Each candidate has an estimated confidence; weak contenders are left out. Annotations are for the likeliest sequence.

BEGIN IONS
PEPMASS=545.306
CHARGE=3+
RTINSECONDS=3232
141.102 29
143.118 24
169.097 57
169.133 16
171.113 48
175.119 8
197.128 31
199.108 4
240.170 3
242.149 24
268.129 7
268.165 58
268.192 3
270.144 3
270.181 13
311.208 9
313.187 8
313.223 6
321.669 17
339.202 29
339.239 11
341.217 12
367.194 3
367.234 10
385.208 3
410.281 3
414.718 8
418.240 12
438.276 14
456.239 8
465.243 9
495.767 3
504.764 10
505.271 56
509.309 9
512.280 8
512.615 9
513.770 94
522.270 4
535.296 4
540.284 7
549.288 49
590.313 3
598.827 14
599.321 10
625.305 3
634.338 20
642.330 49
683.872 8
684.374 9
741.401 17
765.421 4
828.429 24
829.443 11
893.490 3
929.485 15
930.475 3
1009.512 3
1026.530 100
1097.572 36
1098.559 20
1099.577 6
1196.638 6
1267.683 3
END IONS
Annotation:
175.119 → y1
418.240 → y4
505.271 → y5
642.330 → y6
321.669 → y6++
741.401 → y7
828.429 → y8
414.718 → y8++
929.485 → y9
465.243 → y9++
1026.530 → y10
513.770 → y10++
1097.572 → y11
549.288 → y11++
1196.638 → y12
598.827 → y12++
1267.683 → y13
634.338 → y13++
683.872 → y14++
512.280 → y16+++
197.128 → b2
268.165 → b3
367.234 → b4
438.276 → b5
625.305 → y6-NH3
456.239 → y9-H2O++
1009.512 → y10-NH3
504.764 → y10-H2O++
540.284 → y11-H2O++
590.313 → y12-NH3++
169.133 → a2
240.170 → a3
339.239 → a4
141.102 → PA-CO internal
143.118 → AV-CO internal
169.097 → PA internal
171.113 → AV internal
199.108 → PT internal
242.149 → AVA internal
270.144 → APT internal
270.181 → VAV internal
339.202 → PAVA internal
341.217 → AVAV internal
385.208 → PTSV internal
509.309 → PAVAVA internal
522.270 → PTSVH internal
512.615 → y16+++ isotope
684.374 → y14++ isotope
Leading candidate: VPAVAVAPTSVHSSVGR - secure, 99%
PTMs: none; Formula: C71H120N22O22; Monoisotopic mass: 1632.8948 Da; Share of listed intensity explained: 91%; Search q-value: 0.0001; Precursor neutral mass: 1632.896 Da

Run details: Sample origin: Rattus norvegicus. Proteins were subjected to digestion with trypsin. MS/MS on Q Exactive, fragmentation by HCD.